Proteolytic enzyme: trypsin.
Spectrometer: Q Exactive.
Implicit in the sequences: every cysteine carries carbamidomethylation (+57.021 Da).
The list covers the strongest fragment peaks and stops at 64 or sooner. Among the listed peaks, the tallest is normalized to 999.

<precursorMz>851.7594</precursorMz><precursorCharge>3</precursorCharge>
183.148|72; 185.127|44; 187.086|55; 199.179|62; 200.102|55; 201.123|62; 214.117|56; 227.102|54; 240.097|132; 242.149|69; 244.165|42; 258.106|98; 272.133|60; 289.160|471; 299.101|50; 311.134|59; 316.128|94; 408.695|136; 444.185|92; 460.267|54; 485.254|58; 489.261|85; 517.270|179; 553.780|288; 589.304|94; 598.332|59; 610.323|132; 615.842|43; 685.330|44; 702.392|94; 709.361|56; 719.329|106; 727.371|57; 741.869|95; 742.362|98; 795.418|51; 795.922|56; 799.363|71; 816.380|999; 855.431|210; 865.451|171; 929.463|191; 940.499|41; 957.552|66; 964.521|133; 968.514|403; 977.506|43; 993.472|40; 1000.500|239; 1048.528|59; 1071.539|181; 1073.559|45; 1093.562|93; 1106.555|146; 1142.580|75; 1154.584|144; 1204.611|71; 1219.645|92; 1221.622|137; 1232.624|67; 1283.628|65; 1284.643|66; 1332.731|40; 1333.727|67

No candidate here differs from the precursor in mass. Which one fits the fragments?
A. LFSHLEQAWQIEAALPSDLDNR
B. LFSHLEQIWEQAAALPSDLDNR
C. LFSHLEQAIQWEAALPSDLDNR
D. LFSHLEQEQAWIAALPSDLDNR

Answer: B
b and y ions matched in the spectrum: 13 for A, 16 for B, 13 for C and 14 for D.

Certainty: firm, 99%
Fragment ions: 816.380 -> y7; 289.160 -> y2; 968.514 -> b8; 1000.500 -> y9; 855.431 -> b7; 929.463 -> y8; 1071.539 -> y10; 517.270 -> y4; 1154.584 -> b9; 408.695 -> y7^2; 240.097 -> internal EQ-H2O; 719.329 -> y6; 258.106 -> internal EQ; 741.869 -> b12^2; 316.128 -> internal WE; 444.185 -> internal WEQ; 1142.580 -> y11; 242.149 -> internal QI; 1283.628 -> b10; 272.133 -> y2-NH3; 598.332 -> b5; 727.371 -> b6; 214.117 -> internal AAA; 709.361 -> b6-H2O; 200.102 -> internal QA; 185.127 -> internal AL